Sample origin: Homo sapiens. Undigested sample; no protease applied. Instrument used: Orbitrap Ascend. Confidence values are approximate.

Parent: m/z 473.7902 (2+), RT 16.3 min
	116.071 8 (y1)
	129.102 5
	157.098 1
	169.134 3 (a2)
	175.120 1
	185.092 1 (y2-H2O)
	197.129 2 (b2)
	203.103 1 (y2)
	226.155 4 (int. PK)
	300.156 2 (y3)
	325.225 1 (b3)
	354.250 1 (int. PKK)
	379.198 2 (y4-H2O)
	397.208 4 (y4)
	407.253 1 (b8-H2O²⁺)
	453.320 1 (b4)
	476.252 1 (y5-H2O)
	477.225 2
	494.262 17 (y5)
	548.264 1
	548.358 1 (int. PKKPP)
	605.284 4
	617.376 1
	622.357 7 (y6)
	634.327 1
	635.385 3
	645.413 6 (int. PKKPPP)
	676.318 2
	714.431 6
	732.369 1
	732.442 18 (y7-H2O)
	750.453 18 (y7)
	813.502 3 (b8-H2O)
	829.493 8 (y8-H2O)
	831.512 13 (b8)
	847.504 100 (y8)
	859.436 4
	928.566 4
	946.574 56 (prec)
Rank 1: VPKKPPPSP
Match confidence: confident
Mods: none; Calculated mass: 945.5648 Da; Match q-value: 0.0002; Protein: Protein OS-9 (OS9, Q13438); Taxon: Homo sapiens; Measured neutral mass: 945.566 Da; Residues whose order the peaks leave open: none